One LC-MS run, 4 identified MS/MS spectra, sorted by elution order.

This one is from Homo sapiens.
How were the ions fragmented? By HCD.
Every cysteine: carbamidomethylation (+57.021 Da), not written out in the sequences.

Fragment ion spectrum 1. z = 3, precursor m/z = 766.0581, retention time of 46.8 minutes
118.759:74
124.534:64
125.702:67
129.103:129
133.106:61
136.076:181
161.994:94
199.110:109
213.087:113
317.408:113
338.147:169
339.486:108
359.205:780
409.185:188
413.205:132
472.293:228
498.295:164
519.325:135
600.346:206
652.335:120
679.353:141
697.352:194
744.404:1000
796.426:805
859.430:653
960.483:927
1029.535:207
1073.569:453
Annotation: 359.205 (y3), 472.293 (y4), 600.346 (y5), 744.404 (y7), 859.430 (y8), 960.483 (y9), 1073.569 (y10), 199.110 (b2), 413.205 (b4), 697.352 (b7), 796.426 (b8), 679.353 (b7-H2O)
Ranked matches:
1. PTVDLGNVPNGSALTDGSQLPSR picked at isotope +1, probability 0.85
2. anything else, probability 0.15
Formula: C96H159N29O36 | Matched intensity: 74%

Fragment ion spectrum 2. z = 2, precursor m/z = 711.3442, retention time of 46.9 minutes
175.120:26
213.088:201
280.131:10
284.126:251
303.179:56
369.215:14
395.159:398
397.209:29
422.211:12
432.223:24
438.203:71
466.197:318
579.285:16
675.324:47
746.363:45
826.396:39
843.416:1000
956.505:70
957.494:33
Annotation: 175.120 (y1), 303.179 (y2), 432.223 (y3), 675.324 (y5), 746.363 (y6), 843.416 (y7), 422.211 (y7 2+), 956.505 (y8), 280.131 (b3), 395.159 (b4), 466.197 (b5), 579.285 (b6), 826.396 (y7-NH3), 438.203 (a5), 213.088 (int. PD), 284.126 (int. APD), 397.209 (int. PDAL)
Ranked matches:
1. [Gln->pyro-Glu]-QAPDALPAGWEQR, probability 0.99
Formula: C63H92N18O20 | Matched intensity: 98%

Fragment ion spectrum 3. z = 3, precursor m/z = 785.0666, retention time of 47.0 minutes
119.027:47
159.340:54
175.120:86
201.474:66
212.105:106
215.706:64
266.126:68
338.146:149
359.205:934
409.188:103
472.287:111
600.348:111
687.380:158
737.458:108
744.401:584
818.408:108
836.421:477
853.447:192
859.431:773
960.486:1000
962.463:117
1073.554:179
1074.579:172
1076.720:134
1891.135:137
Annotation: 175.120 (y1), 359.205 (y3), 472.287 (y4), 600.348 (y5), 687.380 (y6), 744.401 (y7), 859.431 (y8), 960.486 (y9), 1073.554 (y10), 853.447 (b9), 836.421 (b9-NH3), 212.105 (int. PN)
Ranked matches:
1. GPTVDLGNVPNGSALTDGSQLPSR picked at isotope +1, probability 0.90
Formula: C98H162N30O37 | Matched intensity: 78%

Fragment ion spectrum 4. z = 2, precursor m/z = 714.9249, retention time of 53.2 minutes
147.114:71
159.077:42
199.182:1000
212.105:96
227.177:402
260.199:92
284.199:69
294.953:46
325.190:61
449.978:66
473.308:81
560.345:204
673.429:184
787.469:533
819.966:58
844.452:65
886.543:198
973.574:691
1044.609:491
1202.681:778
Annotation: 147.114 (y1), 260.199 (y2), 473.308 (y4), 560.345 (y5), 673.429 (y6), 787.469 (y7), 886.543 (y8), 973.574 (y9), 1044.609 (y10), 1202.681 (y12), 227.177 (b2), 284.199 (b3), 199.182 (a2), 159.077 (int. GT)
Ranked matches:
1. LLGTASVNLSNVLK, probability 0.99
Formula: C63H113N17O20 | Matched intensity: 93%